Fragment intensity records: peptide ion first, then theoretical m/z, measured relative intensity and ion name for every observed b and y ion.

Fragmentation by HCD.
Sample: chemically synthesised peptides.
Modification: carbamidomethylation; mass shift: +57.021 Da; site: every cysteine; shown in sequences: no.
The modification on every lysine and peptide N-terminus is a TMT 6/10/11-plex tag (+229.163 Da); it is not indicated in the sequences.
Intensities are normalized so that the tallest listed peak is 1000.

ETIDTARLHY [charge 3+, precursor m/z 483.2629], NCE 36
182.081 | 260 = y1
319.140 | 190 = y2
359.213 | 310 = b1
380.709 | 70 = y6²⁺
438.222 | 20 = y7²⁺
460.260 | 870 = b2
508.782 | 1000 = b7²⁺
565.324 | 160 = b8²⁺
573.345 | 200 = b3
588.325 | 50 = y4
633.854 | 170 = b9²⁺
659.362 | 190 = y5
688.371 | 630 = b4
760.410 | 250 = y6
789.419 | 100 = b5
860.456 | 130 = b6
875.437 | 300 = y7
988.521 | 20 = y8
1089.569 | 30 = y9
1129.641 | 20 = b8

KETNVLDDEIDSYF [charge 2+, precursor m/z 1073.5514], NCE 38
166.086 | 40 = y1
329.150 | 110 = y2
587.428 | 100 = b1
629.874 | 590 = b7²⁺
687.387 | 1000 = b8²⁺
716.471 | 60 = b2
751.909 | 490 = b9²⁺
808.451 | 50 = b10²⁺
817.518 | 30 = b3
865.964 | 210 = b11²⁺
909.480 | 20 = b12²⁺
931.561 | 150 = b4
1030.630 | 90 = b5
1143.714 | 40 = b6
1258.741 | 50 = b7
1373.768 | 40 = b8
1502.810 | 20 = b9

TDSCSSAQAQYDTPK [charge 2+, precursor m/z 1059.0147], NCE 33
331.218 | 60 = b1
376.276 | 330 = y1
446.245 | 370 = b2
473.328 | 1000 = y2
533.277 | 60 = b3
574.376 | 780 = y3
689.403 | 130 = y4
693.307 | 60 = b4
780.340 | 140 = b5
852.466 | 180 = y5
867.372 | 160 = b6
938.409 | 210 = b7
980.525 | 100 = y6
1051.562 | 160 = y7
1066.467 | 390 = b8
1137.504 | 250 = b9
1179.621 | 50 = y8
1265.563 | 140 = b10
1424.722 | 40 = y11
1543.653 | 330 = b12
1644.701 | 60 = b13

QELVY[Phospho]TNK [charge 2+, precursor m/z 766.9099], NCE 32
358.229 | 730 = b1
376.276 | 490 = y1
487.271 | 1000 = b2
490.319 | 220 = y2
591.366 | 290 = y3
600.355 | 570 = b3
699.424 | 440 = b4
834.396 | 350 = y4
933.464 | 270 = y5
942.453 | 140 = b5
1043.501 | 40 = b6
1046.548 | 280 = y6
1157.544 | 190 = b7
1175.591 | 190 = y7

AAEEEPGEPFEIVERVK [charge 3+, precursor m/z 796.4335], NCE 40
301.207 | 740 = b1
316.226 | 240 = y3²⁺
372.244 | 500 = b2
376.276 | 620 = y1
380.748 | 30 = y4²⁺
430.282 | 60 = y5²⁺
475.344 | 330 = y2
486.824 | 280 = y6²⁺
501.287 | 690 = b3
551.345 | 30 = y7²⁺
624.879 | 20 = y8²⁺
630.330 | 760 = b4
631.445 | 140 = y3
673.406 | 600 = y9²⁺
737.927 | 30 = y10²⁺
759.372 | 1000 = b5
760.488 | 40 = y4
766.438 | 20 = y11²⁺
814.964 | 310 = y12²⁺
856.425 | 50 = b6
859.556 | 110 = y5
879.485 | 20 = y13²⁺
913.446 | 150 = b7
956.978 | 20 = b15²⁺
972.640 | 110 = y6
1006.512 | 20 = b16²⁺
1008.528 | 10 = y15²⁺
1042.489 | 330 = b8
1044.047 | 20 = y16²⁺
1101.683 | 80 = y7
1248.751 | 50 = y8
1345.804 | 270 = y9
1415.653 | 20 = b11
1474.847 | 40 = y10
1531.868 | 20 = y11
1628.921 | 70 = y12
1757.964 | 10 = y13

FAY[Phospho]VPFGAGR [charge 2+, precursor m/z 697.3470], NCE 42
175.119 | 600 = y1
232.140 | 270 = y2
303.178 | 190 = y3
360.199 | 630 = y4
377.239 | 620 = b1
448.276 | 700 = b2
507.267 | 110 = y5
604.320 | 710 = y6
691.305 | 1000 = b3
703.389 | 140 = y7
790.374 | 760 = b4
887.427 | 20 = b5
946.418 | 40 = y8
1017.455 | 120 = y9
1034.495 | 40 = b6
1091.516 | 30 = b7

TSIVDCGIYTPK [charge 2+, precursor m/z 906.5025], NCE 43
331.218 | 470 = b1
376.276 | 320 = y1
418.250 | 1000 = b2
473.328 | 640 = y2
531.334 | 530 = b3
574.376 | 60 = y3
630.402 | 200 = b4
737.440 | 30 = y4
745.429 | 460 = b5
905.460 | 140 = b6
962.481 | 210 = b7
1075.566 | 40 = b8

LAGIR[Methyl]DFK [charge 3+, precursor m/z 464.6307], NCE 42
343.254 | 350 = b1
376.276 | 470 = y1
377.760 | 40 = b5²⁺
404.748 | 20 = y4²⁺
414.291 | 350 = b2
435.274 | 220 = b6²⁺
471.313 | 1000 = b3
489.800 | 50 = y6²⁺
523.344 | 560 = y2
525.319 | 130 = y7²⁺
584.397 | 250 = b4
638.371 | 430 = y3

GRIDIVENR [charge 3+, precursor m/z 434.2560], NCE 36
175.119 | 190 = y1
222.150 | 160 = b2²⁺
278.692 | 10 = b3²⁺
289.162 | 300 = y2
336.206 | 1000 = b4²⁺
392.748 | 130 = b5²⁺
418.204 | 180 = y3
442.282 | 130 = b6²⁺
443.293 | 20 = b2
506.803 | 150 = b7²⁺
517.273 | 290 = y4
563.825 | 70 = b8²⁺
630.357 | 280 = y5
671.404 | 40 = b4
745.384 | 90 = y6
784.488 | 20 = b5
858.468 | 50 = y7